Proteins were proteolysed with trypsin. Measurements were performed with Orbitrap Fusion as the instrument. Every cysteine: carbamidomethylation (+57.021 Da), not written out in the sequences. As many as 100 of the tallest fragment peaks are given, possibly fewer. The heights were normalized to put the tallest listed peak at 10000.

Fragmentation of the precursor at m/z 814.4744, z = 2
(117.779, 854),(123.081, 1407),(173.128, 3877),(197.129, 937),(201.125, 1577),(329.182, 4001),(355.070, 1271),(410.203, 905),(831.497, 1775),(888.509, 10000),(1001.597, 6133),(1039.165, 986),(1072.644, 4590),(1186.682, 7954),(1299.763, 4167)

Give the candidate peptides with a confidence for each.
TVQLNALGSLTELLR, high, 99%

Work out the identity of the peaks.
173.128 → a2
201.125 → b2
329.182 → b3
831.497 → y7
888.509 → y8
1001.597 → y9
1072.644 → y10
1186.682 → y11
1299.763 → y12

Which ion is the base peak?
m/z 888.509 corresponds to y8, i.e. the last 8 residues (GSLTELLR), charge 1+.